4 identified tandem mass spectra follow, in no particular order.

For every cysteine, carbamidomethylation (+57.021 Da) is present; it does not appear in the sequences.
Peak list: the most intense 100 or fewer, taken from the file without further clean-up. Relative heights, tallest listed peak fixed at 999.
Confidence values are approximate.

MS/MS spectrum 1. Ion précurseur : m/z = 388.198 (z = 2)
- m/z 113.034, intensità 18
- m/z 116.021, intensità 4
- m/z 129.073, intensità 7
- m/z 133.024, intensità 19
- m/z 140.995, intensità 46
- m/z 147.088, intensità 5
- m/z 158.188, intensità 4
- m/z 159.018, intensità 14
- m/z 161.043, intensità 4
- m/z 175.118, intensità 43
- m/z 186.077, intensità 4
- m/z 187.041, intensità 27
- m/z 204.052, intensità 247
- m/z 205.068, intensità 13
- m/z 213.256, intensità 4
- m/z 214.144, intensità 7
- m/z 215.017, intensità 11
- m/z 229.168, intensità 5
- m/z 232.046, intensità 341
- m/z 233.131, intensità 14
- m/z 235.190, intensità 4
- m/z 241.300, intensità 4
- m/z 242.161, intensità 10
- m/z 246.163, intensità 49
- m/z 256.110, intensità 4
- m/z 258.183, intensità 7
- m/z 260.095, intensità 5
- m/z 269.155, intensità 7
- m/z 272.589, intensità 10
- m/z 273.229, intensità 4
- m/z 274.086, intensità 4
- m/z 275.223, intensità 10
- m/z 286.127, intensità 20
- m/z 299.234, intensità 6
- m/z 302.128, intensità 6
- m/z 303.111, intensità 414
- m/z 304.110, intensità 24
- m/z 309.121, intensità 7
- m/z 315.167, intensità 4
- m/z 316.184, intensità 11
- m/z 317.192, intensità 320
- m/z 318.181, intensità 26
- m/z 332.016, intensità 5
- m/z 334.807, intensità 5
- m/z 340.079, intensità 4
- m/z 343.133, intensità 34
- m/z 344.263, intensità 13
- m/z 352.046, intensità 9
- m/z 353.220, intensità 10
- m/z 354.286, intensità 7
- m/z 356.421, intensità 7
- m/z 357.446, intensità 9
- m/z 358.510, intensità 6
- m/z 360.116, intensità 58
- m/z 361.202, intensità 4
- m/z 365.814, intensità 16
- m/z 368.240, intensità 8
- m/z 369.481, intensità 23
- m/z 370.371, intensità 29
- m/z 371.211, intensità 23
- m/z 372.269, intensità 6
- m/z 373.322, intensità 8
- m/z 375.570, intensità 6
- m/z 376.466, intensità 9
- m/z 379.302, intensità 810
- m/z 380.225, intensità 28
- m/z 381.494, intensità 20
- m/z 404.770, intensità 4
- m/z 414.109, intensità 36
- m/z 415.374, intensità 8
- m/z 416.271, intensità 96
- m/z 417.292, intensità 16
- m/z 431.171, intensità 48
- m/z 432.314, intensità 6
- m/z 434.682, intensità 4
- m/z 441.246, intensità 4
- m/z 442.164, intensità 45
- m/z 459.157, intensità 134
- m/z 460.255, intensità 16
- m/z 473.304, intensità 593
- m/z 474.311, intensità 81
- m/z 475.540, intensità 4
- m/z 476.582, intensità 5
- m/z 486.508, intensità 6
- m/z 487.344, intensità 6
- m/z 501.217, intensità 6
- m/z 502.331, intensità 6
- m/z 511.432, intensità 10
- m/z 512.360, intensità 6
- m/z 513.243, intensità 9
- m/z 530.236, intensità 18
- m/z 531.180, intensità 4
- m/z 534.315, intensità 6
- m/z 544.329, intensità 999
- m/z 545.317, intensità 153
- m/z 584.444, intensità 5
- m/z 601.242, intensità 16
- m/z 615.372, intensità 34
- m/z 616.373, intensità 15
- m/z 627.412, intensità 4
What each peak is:
y1 +R 175.12
y2 +A 246.16
y3 +A 317.19
y4 +V 416.27
y5 +G 473.30
y6 +A 544.33
y7 +A 615.37
b3 +CAA 303.11
b6 +GVA 530.24
b3+i 304.11
y5+i 474.31
y7+i 616.37
Proposed peptide: CAAGVAAR
Confidence in the match: almost certain
Mods: only the fixed ones
Monoisotopic mass: 774.3807 Da
Cleavages seen: 7 of 7

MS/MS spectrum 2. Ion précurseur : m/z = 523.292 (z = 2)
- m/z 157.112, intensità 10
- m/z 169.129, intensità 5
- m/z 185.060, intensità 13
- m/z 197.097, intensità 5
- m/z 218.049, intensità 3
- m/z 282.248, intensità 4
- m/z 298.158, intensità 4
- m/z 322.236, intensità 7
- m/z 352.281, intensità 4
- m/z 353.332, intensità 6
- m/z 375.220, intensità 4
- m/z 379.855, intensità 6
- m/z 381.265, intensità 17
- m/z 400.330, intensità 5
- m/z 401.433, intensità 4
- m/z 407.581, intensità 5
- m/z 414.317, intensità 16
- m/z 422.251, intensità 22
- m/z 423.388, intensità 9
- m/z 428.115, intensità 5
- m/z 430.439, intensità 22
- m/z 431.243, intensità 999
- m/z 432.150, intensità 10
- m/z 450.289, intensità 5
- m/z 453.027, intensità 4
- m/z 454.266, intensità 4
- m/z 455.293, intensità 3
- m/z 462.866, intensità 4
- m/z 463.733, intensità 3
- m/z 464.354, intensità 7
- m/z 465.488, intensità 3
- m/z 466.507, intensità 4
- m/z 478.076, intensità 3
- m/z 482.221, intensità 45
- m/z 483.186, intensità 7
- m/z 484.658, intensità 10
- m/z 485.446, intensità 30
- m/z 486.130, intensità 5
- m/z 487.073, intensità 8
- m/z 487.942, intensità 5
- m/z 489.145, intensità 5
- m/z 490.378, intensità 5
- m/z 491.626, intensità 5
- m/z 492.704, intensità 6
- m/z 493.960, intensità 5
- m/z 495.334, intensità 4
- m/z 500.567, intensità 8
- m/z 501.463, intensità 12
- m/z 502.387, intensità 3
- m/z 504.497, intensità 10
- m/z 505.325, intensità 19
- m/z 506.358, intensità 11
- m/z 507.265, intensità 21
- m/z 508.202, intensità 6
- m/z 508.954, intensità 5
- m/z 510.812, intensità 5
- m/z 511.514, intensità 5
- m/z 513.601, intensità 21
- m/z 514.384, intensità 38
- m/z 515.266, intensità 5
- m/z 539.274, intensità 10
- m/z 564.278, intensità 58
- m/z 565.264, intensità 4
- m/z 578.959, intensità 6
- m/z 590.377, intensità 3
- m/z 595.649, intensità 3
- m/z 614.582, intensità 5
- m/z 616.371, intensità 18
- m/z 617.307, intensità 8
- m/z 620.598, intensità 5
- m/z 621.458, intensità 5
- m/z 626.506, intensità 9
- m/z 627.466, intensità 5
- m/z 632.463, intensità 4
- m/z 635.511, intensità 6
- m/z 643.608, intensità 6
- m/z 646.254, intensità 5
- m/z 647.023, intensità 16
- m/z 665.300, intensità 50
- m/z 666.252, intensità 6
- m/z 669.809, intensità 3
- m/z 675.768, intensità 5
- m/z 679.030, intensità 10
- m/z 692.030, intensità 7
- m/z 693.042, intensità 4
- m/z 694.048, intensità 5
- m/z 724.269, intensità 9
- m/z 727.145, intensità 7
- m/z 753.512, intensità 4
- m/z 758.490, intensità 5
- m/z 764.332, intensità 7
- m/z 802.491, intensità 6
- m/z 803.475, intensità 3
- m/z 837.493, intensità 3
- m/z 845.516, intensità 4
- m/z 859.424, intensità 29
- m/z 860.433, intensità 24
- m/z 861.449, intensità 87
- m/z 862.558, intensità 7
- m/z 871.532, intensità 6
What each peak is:
y4 507.27
y5 +G 564.28
y8 +PVT 861.45
y8^2 431.24
y1-18 157.11
Proposed peptide: ALPVTGGQFR
Confidence in the match: highly likely
Mods: none
Monoisotopic mass: 1044.5716 Da
Cleavages seen: 3 of 9

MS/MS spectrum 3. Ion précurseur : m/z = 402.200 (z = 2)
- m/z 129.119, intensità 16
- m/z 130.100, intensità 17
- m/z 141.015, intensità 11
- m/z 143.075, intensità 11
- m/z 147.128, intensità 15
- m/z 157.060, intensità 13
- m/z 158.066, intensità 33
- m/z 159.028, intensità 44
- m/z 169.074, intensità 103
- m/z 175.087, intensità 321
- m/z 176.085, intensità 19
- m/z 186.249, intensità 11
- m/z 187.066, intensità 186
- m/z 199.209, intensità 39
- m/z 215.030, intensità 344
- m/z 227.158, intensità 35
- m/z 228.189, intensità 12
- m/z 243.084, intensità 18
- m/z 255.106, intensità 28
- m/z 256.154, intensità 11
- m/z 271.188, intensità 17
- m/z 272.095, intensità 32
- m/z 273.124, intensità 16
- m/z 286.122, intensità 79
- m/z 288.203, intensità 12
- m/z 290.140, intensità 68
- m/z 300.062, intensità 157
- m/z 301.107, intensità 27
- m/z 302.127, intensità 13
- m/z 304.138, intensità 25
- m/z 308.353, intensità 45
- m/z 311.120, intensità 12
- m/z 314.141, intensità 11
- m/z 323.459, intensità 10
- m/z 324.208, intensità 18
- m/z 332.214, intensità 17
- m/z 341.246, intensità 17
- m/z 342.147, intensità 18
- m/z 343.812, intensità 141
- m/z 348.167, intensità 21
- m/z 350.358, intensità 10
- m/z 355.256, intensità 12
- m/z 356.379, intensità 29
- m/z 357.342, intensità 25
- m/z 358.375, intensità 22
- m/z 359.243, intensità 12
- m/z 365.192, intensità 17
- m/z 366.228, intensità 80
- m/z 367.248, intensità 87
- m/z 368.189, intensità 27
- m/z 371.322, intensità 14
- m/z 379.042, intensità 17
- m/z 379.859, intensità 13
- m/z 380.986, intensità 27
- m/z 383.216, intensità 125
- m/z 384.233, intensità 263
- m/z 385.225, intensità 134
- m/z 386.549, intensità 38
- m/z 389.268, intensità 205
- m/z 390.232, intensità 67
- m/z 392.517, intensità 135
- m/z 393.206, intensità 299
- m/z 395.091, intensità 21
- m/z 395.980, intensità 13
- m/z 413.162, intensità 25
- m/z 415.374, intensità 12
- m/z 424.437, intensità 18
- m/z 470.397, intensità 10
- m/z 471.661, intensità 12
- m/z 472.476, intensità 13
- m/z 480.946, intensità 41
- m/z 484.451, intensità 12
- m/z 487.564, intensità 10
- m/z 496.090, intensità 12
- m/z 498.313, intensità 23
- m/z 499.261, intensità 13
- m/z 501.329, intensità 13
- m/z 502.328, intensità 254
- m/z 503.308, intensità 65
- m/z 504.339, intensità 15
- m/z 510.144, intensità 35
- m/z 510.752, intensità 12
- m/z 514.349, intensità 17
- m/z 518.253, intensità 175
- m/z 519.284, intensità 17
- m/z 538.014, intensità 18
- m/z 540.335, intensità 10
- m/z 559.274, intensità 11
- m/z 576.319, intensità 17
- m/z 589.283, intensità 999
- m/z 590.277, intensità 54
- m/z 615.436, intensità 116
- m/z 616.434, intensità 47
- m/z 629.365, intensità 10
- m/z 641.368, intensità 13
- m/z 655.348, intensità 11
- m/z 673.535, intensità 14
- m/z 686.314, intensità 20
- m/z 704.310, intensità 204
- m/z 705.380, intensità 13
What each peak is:
y2 +DR 290.14
y4 +DL 518.25
y5 +A 589.28
y6 +D 704.31
y2-17 273.12
y3-18 385.23
y6-18 686.31
prec-18^2 393.21
y5+i 590.28
Proposed peptide: VDADLDR
Confidence in the match: almost certain
Mods: none
Monoisotopic mass: 802.3821 Da
Cleavages seen: 4 of 6

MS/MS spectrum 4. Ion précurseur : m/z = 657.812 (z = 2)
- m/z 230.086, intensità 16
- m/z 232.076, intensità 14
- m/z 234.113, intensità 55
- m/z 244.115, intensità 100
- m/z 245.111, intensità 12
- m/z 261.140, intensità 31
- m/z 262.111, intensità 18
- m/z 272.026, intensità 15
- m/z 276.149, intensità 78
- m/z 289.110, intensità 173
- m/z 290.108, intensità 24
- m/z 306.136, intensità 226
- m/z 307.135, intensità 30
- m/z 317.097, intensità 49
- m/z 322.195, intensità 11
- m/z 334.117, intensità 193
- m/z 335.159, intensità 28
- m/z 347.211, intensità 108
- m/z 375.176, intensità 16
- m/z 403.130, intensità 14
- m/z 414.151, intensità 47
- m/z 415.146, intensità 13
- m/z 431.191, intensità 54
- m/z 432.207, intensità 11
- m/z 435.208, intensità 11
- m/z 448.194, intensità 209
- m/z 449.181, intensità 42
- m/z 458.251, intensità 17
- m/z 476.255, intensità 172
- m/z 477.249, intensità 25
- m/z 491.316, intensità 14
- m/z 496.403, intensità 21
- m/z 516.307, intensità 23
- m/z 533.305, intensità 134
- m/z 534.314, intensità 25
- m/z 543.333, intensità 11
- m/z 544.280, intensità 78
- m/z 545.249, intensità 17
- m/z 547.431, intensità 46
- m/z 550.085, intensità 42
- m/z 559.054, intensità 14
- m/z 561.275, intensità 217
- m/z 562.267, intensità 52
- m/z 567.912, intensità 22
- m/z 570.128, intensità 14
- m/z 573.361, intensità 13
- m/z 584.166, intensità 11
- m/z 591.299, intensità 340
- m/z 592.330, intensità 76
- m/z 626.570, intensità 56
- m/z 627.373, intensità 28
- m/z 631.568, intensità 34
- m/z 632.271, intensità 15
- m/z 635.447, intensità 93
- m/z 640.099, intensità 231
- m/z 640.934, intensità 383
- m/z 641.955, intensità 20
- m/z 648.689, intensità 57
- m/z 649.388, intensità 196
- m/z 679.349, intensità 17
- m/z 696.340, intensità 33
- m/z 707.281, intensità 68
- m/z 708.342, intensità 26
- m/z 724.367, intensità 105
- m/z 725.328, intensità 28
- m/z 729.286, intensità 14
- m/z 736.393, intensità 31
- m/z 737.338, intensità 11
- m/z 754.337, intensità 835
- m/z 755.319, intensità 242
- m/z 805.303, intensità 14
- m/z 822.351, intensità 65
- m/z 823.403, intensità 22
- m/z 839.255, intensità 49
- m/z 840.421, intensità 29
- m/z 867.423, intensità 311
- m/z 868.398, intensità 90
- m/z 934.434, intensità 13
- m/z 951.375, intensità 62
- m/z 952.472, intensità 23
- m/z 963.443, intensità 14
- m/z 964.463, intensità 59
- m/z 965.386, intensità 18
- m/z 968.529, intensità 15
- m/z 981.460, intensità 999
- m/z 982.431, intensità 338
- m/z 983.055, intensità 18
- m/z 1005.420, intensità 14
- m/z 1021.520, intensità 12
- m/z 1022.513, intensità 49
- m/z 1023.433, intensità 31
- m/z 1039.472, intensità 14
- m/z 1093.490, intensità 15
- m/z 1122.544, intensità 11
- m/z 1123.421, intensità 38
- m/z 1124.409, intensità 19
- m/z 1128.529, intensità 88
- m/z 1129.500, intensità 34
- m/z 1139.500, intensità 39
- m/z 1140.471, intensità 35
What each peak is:
y3 +ATR 347.21
y4 +E 476.26
y6 +YD 754.34
y7 +L 867.42
y8 +N 981.46
y9 +F 1128.53
b3 +WFN 448.19
b4 +L 561.28
b5 +Y 724.37
b8 +DEA 1039.47
b9 +T 1140.47
y4-18 458.25
y6-17 737.34
y8-18 963.44
y8-17 964.46
b6-17 822.35
b7-17 951.38
a5 696.34
Proposed peptide: WFNLYDEATR
Confidence in the match: almost certain
Mods: none
Monoisotopic mass: 1313.6041 Da
Cleavages seen: 9 of 9

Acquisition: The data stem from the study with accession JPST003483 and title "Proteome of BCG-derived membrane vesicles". organism=Mycobacterium tuberculosis variant bovis BCG. The proteomes of membrane vesicles (extracellular vesicles) from Mycobacterium bovis BCG were compared between two culture conditions: static culture in Sauton's medium, used for vaccine production, and planktonic culture in Mueller-Hinton II broth. Two samples came from each condition. The peptides come from proteins digested with trypsin. Spectra from LTQ Orbitrap Velos Pro.